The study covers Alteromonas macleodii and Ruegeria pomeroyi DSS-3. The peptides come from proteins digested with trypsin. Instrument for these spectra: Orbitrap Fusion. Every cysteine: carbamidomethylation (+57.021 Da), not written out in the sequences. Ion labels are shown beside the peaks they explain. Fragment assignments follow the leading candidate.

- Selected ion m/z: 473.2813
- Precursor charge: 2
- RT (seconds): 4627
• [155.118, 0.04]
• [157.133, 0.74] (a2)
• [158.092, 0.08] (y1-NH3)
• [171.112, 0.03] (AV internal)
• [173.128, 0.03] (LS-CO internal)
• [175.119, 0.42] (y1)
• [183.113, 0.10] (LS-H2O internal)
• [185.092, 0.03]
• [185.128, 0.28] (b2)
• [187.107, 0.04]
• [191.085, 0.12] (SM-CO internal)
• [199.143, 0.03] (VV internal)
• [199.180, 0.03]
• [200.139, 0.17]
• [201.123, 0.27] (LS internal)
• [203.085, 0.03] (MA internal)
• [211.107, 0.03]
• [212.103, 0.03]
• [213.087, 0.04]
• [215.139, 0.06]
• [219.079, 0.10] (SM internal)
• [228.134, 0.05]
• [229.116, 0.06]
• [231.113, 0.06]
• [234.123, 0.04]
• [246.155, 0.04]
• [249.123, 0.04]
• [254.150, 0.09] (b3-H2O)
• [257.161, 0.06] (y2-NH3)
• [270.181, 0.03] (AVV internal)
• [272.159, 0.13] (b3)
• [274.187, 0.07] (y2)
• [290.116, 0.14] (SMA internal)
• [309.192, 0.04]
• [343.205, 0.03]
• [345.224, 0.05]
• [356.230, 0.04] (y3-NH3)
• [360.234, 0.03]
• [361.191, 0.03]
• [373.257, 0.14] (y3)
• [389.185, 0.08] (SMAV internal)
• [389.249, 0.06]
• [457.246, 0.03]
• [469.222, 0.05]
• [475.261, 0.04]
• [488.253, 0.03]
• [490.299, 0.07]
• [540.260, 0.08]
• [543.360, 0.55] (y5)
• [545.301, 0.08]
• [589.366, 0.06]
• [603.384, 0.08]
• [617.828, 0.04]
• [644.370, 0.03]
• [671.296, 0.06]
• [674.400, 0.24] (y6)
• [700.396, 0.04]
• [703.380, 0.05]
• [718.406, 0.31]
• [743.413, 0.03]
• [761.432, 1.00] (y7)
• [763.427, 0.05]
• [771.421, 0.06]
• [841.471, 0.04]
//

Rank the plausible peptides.
ALSMAVVVR
Est. probability: 99%